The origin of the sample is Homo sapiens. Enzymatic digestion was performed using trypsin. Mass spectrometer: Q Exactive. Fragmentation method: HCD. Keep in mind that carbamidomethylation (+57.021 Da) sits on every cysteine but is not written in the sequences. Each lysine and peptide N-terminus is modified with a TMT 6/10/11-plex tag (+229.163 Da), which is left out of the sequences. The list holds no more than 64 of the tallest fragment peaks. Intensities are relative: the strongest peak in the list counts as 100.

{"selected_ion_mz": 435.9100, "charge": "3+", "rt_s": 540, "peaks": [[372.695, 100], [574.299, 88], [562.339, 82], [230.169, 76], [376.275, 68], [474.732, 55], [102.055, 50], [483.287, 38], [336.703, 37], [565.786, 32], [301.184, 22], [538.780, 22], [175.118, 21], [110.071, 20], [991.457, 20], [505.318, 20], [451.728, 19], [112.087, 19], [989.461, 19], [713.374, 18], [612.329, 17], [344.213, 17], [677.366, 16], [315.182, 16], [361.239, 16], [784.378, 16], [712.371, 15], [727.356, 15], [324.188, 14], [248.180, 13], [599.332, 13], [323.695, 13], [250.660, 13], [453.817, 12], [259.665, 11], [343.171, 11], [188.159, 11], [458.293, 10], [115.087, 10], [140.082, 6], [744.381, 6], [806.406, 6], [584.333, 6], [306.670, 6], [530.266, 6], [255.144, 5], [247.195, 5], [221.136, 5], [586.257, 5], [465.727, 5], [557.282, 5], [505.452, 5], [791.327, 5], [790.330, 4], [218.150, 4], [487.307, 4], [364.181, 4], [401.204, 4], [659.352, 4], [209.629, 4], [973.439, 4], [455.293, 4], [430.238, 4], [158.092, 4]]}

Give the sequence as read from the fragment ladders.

The precursor ion at m/z 435.9100 carries charge 3+, so its neutral mass is 1304.708 Da.

y series | from C-terminus | start H2O + H+ (19.018):
y1 376.275: +357.257 = K(+229.16)
y2 505.318: +129.043 = E
y3 562.339: +57.021 = G
y4 677.366: +115.027 = D
y5 806.406: +129.040 = E
From the last y ion up to MH+: 499.31 = possibly N + R, after taking off the terminal +229.16

b series, reading in from the N-terminus, initial value a proton (1.007):
b1 344.213: +343.206 = N with the terminal +229.16
b? 744.381: +400.168 = a stretch of undetermined residues
Subtract the last b ion from the whole peptide (MH+, less water): 543.32 = possibly K(+229.16) + W

Given the precursor mass, the b ion at 344.213 and the y ion at 806.406 break bonds that are 156.10 apart: R

Peptide matched to the spectrum: NREDGEK, computed mass 1304.709 Da.

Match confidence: 0.99
Interpreted peaks: immonium E = 102.055; immonium R-NH3 = 112.087; intact tag = 230.169; b2++ = 250.660; b3-NH3++ = 306.670; b3++ = 315.182; b1+ = 344.213; b4-NH3++ = 364.181; b4++ = 372.695; y1+ = 376.275; b5++ = 401.204; precursor-NH3+++ = 430.238; b6++ = 465.727; b2-NH3+ = 483.287; y2-H2O+ = 487.307; y2+ = 505.318; y3+ = 562.339; b3-NH3+ = 612.329; y4-H2O+ = 659.352; y4+ = 677.366; b4-NH3+ = 727.356; b4+ = 744.381; b5-NH3+ = 784.378; y5+ = 806.406